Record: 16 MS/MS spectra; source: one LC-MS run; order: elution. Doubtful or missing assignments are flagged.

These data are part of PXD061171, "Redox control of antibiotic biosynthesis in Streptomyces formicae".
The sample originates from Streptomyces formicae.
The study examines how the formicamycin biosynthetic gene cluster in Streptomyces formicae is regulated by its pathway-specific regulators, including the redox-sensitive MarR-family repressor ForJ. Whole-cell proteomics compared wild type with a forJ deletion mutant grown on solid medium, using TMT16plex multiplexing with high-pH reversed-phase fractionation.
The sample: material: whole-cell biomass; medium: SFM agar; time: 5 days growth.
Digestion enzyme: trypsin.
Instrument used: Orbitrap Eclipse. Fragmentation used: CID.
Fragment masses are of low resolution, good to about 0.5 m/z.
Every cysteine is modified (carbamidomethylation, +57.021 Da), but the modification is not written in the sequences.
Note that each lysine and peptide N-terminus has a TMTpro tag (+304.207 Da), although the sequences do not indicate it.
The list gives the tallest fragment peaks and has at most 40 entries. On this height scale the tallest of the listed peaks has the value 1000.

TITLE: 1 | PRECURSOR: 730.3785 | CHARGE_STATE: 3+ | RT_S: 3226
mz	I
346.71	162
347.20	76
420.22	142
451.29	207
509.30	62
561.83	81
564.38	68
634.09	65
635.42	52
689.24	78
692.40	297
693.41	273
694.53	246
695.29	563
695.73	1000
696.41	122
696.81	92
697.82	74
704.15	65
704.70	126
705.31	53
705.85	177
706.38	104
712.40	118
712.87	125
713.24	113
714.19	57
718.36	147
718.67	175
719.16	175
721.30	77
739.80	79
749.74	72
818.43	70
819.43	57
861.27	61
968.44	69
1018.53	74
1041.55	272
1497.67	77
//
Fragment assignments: y4 (692.40) | y1 (451.29) | y4²⁺ (346.71) | y12-H2O²⁺ (712.40) | b12-H2O²⁺ (739.80) | y12²⁺ (721.30) | b5 (818.43) | y10²⁺ (635.42)
Peptide matches:
1. IDDVATDSSNSSPSGK as its M+1 isotope 0.70

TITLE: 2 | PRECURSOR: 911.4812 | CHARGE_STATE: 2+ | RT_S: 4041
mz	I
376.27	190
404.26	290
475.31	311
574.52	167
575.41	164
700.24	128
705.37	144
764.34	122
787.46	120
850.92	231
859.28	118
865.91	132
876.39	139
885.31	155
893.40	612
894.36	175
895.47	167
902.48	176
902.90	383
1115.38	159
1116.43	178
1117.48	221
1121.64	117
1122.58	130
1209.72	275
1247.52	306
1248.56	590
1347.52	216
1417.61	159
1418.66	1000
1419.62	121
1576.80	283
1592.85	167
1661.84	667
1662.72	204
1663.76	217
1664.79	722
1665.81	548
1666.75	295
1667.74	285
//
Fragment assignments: b2 (475.31) | b1 (404.26) | a1 (376.27) | b3 (574.52) | y11 (1115.38) | b4 (705.37) | y7 (700.24)
Peptide matches:
1. VAVMGCVVNGPGEAR as its M+2 isotope 0.55

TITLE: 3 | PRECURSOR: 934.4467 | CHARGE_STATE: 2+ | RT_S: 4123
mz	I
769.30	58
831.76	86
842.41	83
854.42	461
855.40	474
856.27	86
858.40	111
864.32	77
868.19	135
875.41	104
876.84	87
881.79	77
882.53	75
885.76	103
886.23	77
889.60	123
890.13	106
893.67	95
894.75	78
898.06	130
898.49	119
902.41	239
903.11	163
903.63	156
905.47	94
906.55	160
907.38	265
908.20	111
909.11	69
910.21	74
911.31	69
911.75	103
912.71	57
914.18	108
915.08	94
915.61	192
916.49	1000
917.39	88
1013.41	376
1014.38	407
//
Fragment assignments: y7 (854.42) | b6 (1013.41) | b5 (898.49)
Peptide matches:
1. EYDEGDPWPAEVR as its M+1 isotope 0.25

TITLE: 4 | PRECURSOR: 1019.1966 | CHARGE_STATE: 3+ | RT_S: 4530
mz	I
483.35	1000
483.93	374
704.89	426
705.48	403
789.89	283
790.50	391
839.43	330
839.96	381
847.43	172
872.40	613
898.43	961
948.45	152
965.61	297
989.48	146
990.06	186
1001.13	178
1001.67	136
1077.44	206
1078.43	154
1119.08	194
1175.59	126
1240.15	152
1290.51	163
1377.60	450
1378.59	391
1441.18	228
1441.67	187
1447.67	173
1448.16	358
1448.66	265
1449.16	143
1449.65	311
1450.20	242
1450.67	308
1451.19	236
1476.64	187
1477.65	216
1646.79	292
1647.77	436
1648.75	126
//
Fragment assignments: b3²⁺ (483.35) | y12 (1377.60) | b8²⁺ (704.89) | y12 iso1 (1378.59) | b11²⁺ (839.96) | b3 (965.61) | y15 (1646.79) | b10²⁺ (789.89) | b9-NH3 (1448.66) | b22²⁺ (1441.18) | y9 (1077.44) | b16²⁺ (1119.08) | y13 (1476.64) | b14²⁺ (990.06) | b9-H2O (1447.67) | y11 or b19²⁺ (1290.51) | y9 iso1 (1078.43) | b18²⁺ (1240.15) | y8 (948.45) | b17²⁺ (1175.59)
Peptide matches:
1. LKDPSGSDGLVSNVEEIETEGDR as its M+1 isotope 0.95
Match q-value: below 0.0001 | Protein's organism: Streptomyces formicae

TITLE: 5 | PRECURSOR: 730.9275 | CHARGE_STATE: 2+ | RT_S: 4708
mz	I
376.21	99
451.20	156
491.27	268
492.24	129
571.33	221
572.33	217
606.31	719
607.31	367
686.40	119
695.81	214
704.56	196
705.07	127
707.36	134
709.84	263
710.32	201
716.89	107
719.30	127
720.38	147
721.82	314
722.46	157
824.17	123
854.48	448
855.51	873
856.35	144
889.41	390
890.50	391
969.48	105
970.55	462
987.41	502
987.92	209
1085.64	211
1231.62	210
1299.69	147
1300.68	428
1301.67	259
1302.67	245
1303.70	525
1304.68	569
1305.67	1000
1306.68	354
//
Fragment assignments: b3 (606.31) | y8 (854.48) | b6 (889.41) | b3 iso1 (607.31) | prec-H2O²⁺ (721.82) | b2 (491.27) | y5 (571.33) | b4 (719.30) | y9 (969.48) | b1 (376.21)
Peptide matches:
1. ADDLGLPLSVR as its M+1 isotope 0.99
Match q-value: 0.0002 | Protein's organism: Streptomyces formicae

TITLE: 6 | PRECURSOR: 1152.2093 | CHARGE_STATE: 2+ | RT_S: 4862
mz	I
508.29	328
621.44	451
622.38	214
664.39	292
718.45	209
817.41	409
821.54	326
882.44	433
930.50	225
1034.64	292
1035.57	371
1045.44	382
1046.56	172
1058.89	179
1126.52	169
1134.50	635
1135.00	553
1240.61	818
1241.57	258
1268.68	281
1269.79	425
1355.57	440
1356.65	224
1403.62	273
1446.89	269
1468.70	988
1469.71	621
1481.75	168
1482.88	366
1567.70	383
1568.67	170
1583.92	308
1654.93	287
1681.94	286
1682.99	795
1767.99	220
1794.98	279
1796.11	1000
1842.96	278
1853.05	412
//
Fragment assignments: y3 (621.44) | y2 (508.29) | y5 (821.54) | y8 (1034.64) | b14 (1681.94) | b9 (1268.68) | b15 (1794.98) | y3 iso1 (622.38) | b12 (1481.75)
Peptide matches:
1. RPVAEANLLGGVTVLGK as its M+1 isotope 0.50
2. RPVAEAN(+0.98)LLGGVTVLGK 0.05
The 1 Da shift has two readings: isotope or deamidation.

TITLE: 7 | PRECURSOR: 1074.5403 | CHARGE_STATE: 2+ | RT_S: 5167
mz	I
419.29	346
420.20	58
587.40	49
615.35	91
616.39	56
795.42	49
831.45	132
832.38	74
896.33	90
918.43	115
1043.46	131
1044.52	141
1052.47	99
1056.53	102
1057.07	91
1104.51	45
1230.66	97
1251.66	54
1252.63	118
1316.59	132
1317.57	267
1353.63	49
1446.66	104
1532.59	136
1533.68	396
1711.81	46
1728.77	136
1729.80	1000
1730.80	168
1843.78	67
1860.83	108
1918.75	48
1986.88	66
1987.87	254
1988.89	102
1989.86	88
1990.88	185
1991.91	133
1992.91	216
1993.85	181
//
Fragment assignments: b1 (419.29) | b12 (1730.80) | y12 (1532.59) | y14 (1728.77) | y10 (1316.59) | b5 (831.45) | y8 (1043.46) | b6 (918.43) | b3 (615.35) | y7 (896.33) | b5 iso1 (832.38) | b1 iso1 (420.20) | b8 (1251.66) | a3 (587.40) | y6 (795.42) | y14-NH3 (1711.81) | b7 (1104.51)
Peptide matches:
1. NPVSESWFTNTYELR as its M+1 isotope 0.99
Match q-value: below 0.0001 | Protein's organism: Streptomyces formicae

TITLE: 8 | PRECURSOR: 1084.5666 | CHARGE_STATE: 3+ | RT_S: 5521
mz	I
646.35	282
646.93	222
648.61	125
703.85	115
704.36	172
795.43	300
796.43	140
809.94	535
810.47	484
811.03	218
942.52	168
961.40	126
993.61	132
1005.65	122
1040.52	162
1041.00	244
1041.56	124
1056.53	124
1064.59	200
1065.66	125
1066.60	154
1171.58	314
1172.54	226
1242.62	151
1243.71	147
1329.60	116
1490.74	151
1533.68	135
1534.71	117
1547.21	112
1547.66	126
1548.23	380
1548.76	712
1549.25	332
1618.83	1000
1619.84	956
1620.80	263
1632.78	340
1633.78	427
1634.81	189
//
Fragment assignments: y12 (1618.83) | y12 iso1 (1619.84) | y12²⁺ (809.94) | b12 iso1 (1633.78) | b12 (1632.78) | b7 (1171.58) | b4 (795.43) | y9²⁺ (646.35) | y17²⁺ (1041.00) | b7 iso1 (1172.54) | y7 (1064.59) | y3 (704.36) | b5 (942.52) | b8 (1242.62) | b22²⁺ (1490.74) | b8 iso1 (1243.71) | b4 iso1 (796.43) | b11 (1533.68) | y6 (993.61) | y15²⁺ (961.40) | y7 iso1 (1065.66) | b6 (1056.53) | b11 iso1 (1534.71) | b9 (1329.60) | y10²⁺ (703.85)
Peptide matches:
1. LTEFFNDASFGVPDDQVASTTKPR as its M+1 isotope 0.98
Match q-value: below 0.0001 | Protein's organism: Streptomyces formicae

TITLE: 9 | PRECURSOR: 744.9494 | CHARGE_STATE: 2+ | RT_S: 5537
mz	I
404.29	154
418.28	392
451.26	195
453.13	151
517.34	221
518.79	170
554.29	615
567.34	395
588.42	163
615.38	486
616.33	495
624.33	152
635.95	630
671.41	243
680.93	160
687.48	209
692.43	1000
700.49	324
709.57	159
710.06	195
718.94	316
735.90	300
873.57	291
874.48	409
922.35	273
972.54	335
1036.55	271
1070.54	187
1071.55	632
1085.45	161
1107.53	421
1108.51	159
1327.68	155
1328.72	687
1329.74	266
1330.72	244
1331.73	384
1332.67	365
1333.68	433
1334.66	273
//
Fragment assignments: y7 (615.38) | b1 (418.28) | prec-H2O²⁺ (735.90) | b6 (873.57) | b2 (517.34) | b4 (687.48) | y12 (1070.54) | b3 (588.42)
Peptide matches:
1. LVAVADALAGAGR as its M+1 isotope 0.50

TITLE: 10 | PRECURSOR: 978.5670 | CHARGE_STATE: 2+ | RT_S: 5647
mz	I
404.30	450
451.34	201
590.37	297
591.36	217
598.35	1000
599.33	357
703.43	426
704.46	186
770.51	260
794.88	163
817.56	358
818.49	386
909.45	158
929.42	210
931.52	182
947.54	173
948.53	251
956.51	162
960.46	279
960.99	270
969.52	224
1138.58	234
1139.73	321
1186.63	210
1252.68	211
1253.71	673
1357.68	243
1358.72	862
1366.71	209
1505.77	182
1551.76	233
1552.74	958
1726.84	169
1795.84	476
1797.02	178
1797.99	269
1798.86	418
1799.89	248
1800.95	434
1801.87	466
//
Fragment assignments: y2 (598.35) | y11 (1552.74) | b10 (1358.72) | y9 (1253.71) | b1 (404.30) | b3 (703.43) | b4 (818.49) | y2 iso1 (599.33) | b2 (590.37) | y4 (770.51) | a6 (948.53) | y8 (1138.58) | prec-H2O²⁺ (969.52) | b8 (1186.63) | y10 (1366.71) | y1 (451.34) | b3 iso1 (704.46) | b11 (1505.77)
Peptide matches:
1. VWLN(+0.98)GTPLGDFK 0.85
2. VWLNGTPLGDFK as its M+1 isotope 0.05
The 1 Da shift has two readings: isotope or deamidation.
Mass error: +9.2 ppm | Protein's organism: Streptomyces formicae

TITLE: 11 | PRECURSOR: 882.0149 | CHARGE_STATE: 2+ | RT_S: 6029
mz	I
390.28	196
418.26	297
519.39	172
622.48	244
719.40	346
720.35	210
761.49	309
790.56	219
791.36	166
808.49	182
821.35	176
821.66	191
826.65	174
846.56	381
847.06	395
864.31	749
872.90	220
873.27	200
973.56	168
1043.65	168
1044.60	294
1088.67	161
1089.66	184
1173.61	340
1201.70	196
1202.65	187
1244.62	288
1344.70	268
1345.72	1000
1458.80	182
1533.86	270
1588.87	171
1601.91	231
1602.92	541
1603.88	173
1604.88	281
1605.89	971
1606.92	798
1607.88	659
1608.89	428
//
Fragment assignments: y12 (1345.72) | b4 (719.40) | y10 (1173.61) | b1 (418.26) | y9 (1044.60) | y11 (1244.62) | prec-H2O²⁺ (872.90) | b5 (790.56) | b4 iso1 (720.35) | a1 (390.28) | b8 (1089.66) | b2 (519.39) | b12 (1588.87) | y8 (973.56)
Peptide matches:
1. LTAEAGQ(+0.98)LLSIWR 0.55
2. LTAEAGQLLSIWR as its M+1 isotope 0.35
The 1 Da shift has two readings: isotope or deamidation.

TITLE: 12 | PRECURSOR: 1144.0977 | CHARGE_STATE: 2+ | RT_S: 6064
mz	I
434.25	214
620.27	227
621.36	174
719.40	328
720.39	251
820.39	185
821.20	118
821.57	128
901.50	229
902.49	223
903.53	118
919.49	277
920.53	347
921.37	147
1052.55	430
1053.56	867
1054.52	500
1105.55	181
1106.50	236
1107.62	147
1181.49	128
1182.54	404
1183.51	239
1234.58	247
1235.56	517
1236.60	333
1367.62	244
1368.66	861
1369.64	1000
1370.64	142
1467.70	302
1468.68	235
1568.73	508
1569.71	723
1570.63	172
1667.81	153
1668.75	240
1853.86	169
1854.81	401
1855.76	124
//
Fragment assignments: y10 (1052.55) | b3 (719.40) | b5 (919.49) | b7 (1234.58) | y12 (1367.62) | b5-H2O (901.50) | b2 (620.27) | b1 (434.25) | b4 (820.39) | b6 (1105.55) | y11 (1181.49) | b4 iso1 (821.20)
Peptide matches:
1. EWVTVWEPTGYAAAVFR as its M+1 isotope 0.90
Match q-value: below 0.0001 | Protein's organism: Streptomyces formicae

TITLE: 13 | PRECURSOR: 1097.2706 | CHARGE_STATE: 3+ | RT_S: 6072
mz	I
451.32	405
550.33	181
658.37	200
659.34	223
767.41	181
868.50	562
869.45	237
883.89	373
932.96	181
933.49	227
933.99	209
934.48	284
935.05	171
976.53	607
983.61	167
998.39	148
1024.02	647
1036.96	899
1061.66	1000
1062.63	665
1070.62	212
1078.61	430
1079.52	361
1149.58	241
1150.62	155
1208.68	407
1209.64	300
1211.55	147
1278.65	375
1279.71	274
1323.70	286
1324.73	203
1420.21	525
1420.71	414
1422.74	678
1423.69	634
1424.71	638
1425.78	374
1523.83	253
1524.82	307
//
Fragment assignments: y7 (1061.66) | b11 (1422.74) | y7 iso1 (1062.63) | y10 (1424.71) | b11 iso1 (1423.69) | b5 (868.50) | b24²⁺ (1420.21) | b7 (1078.61) | y8 (1208.68) | y1 (451.32) | b9 (1278.65) | y10 iso1 (1425.78) | b14²⁺ (883.89) | b7 iso1 (1079.52) | y8 iso1 (1209.64) | y9 (1323.70) | y14²⁺ (934.48) | b9 iso1 (1279.71) | y11 (1523.83) | b8 (1149.58) | b5 iso1 (869.45) | b15²⁺ (933.49) | y17²⁺ (1070.62) | y9 iso1 (1324.73) | y2 (550.33) | b4 (767.41) | b16²⁺ (983.61) | b8 iso1 (1150.62) | y20²⁺ (1211.55)
Peptide matches:
1. EVYATPIAEGSPFVVTDFPTAELVK as its M+1 isotope 0.99
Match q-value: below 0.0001 | Protein's organism: Streptomyces formicae

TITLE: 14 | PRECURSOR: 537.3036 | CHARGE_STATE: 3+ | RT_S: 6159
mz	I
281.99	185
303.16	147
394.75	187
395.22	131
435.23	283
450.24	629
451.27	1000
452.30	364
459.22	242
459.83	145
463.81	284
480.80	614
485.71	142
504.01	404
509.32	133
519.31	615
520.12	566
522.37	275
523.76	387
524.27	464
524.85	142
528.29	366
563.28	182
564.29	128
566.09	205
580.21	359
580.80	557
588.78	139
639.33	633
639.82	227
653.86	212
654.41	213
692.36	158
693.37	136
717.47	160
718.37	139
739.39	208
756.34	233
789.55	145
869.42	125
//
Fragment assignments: y3 (450.24) | b8²⁺ (580.80) | b7²⁺ (524.27) | b6²⁺ (459.22) | b9²⁺ (653.86) | b5²⁺ (394.75) | y4 (563.28) | b4 (717.47) | y5 (692.36) | y2 (303.16)
Peptide matches:
1. ILDAAEELFQR as its M+1 isotope 0.90
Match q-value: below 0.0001 | Protein's organism: Streptomyces formicae

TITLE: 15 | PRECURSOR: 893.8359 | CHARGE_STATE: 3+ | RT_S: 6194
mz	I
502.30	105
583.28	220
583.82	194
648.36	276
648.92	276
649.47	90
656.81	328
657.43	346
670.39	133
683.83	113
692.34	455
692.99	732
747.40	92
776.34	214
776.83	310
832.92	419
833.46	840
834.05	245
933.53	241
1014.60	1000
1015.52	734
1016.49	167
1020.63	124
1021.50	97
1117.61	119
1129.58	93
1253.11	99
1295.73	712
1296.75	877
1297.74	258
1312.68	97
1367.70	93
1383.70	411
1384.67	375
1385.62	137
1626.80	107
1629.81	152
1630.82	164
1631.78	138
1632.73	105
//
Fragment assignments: y10 (1014.60) | b13²⁺ (833.46) | y10 iso1 (1015.52) | y13 (1295.73) | b10²⁺ (692.34) | b10 (1383.70) | b10 iso1 (1384.67) | b9²⁺ (656.81) | b12²⁺ (776.83) | y13²⁺ (648.36) | b6 (933.53) | b7 (1020.63) | y14²⁺ (683.83) | b22²⁺ (1253.11) | b7 iso1 (1021.50) | b9 (1312.68) | b19-H2O²⁺ or b19-NH3²⁺ (1129.58) | b4 (747.40)
Peptide matches:
1. TVLESVSYEAPAIPIVSTLTGAR as its M+1 isotope 0.90
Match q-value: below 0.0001 | Protein's organism: Streptomyces formicae

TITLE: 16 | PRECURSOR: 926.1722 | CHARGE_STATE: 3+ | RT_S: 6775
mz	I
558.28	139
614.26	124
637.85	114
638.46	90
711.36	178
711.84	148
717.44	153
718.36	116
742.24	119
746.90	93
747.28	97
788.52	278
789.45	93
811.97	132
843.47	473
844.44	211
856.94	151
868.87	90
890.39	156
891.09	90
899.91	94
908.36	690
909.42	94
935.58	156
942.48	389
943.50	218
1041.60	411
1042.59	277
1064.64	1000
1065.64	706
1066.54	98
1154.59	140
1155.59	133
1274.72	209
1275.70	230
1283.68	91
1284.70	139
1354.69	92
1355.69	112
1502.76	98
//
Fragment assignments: b7 (1064.64) | b7 iso1 (1065.64) | b14-H2O²⁺ (908.36) | y7 (843.47) | y9 (1041.60) | y8 (942.48) | b5 (788.52) | y9 iso1 (1042.59) | y8 iso1 (943.50) | y7 iso1 (844.44) | b9 (1274.72) | b6 (935.58) | b4 (717.44) | y15²⁺ (856.94) | y10 (1154.59) | y5 (614.26) | y6 (742.24) | b9²⁺ (637.85) | b11²⁺ (747.28) | b5 iso1 (789.45) | y12 (1354.69) | y11 (1283.68)
Peptide matches:
1. GLLEAFEPIFAEIVVTQNTSHR as its M+1 isotope 0.99
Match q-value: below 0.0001 | Protein's organism: Streptomyces formicae